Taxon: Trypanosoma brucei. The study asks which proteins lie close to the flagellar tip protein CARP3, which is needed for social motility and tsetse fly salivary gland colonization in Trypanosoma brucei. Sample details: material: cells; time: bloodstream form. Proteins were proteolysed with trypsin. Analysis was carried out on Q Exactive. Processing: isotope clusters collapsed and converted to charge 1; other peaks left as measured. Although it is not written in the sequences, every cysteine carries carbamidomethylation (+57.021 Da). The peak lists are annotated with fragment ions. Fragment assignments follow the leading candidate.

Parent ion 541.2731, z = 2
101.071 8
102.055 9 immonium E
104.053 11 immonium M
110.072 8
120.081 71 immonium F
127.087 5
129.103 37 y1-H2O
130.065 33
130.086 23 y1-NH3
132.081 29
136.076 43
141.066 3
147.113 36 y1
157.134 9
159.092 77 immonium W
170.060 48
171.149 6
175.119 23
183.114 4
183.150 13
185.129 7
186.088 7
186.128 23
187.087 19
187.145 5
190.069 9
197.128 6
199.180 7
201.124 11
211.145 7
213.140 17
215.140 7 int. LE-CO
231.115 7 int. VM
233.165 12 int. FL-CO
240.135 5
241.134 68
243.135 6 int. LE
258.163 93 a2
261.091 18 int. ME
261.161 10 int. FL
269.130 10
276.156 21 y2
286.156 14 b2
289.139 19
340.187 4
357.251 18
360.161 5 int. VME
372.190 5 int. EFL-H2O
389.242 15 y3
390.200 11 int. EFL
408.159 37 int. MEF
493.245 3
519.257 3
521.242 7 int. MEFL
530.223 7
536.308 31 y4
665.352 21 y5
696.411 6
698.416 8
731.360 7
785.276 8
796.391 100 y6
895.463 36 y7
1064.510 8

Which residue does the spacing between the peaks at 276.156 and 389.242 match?
The gap equals 113.086 and corresponds to leucine or isoleucine (L/I), which has a residue mass of 113.084.

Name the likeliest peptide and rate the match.
WVMEFLEK (near certain, 99%)

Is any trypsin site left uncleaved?
Zero.

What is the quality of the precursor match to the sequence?
Theoretical m/z 541.2730; mass error +0.2 ppm.